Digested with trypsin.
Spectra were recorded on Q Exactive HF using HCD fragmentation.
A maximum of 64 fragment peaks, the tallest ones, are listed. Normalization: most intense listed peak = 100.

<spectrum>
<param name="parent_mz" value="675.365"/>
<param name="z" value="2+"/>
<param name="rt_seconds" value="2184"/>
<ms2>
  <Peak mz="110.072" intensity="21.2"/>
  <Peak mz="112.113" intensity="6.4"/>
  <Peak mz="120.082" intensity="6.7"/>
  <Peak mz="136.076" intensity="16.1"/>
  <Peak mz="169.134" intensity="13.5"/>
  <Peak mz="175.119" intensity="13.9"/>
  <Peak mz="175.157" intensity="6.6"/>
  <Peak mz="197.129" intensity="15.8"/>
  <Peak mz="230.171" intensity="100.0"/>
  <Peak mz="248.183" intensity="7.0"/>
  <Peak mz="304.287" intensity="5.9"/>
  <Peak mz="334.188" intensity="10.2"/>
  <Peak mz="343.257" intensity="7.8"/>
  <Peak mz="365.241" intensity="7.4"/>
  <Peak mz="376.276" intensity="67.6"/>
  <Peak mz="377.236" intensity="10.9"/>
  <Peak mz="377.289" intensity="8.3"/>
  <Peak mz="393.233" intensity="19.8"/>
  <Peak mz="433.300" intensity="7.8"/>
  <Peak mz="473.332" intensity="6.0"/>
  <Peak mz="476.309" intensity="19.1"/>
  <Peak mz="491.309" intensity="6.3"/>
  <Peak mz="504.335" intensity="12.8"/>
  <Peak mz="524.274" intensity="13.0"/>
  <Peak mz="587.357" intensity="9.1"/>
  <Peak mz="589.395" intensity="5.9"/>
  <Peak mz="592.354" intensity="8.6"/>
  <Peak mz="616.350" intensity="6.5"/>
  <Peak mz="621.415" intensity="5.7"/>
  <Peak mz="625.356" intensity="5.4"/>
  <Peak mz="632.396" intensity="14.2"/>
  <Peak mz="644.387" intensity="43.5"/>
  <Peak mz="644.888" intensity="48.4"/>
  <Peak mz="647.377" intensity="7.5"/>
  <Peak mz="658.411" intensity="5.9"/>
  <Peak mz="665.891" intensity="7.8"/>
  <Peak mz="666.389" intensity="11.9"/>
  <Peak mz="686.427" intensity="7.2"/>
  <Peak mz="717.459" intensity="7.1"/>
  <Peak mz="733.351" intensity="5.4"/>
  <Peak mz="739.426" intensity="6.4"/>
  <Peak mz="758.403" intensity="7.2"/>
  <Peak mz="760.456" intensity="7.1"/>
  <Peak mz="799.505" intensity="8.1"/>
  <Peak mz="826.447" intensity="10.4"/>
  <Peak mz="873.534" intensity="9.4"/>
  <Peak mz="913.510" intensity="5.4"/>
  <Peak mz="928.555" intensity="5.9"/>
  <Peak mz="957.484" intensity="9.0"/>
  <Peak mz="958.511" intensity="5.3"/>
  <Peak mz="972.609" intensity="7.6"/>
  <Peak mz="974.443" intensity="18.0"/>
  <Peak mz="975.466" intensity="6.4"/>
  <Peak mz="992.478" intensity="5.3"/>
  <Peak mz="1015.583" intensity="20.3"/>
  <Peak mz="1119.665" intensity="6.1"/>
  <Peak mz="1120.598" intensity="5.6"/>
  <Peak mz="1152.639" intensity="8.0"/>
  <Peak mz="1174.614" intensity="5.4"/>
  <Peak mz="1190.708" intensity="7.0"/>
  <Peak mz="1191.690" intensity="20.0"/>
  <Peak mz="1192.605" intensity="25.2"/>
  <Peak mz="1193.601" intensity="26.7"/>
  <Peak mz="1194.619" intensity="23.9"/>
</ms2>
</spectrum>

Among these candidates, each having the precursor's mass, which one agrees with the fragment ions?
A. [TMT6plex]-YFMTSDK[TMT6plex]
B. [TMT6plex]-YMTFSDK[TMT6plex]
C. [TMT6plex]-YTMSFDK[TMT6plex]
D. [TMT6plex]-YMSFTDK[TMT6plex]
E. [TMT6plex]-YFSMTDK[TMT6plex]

D = [TMT6plex]-YMSFTDK[TMT6plex].

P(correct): 99%
Fragment assignments:
ion	m/z
Imm-F	120.082
Imm-Y	136.076
whole tag	230.171
a1	365.241
y1	376.276
b1	393.233
y2	491.309
b2	524.274
y3	592.354
y4	739.426
y5	826.447
y6	957.484
b6	974.443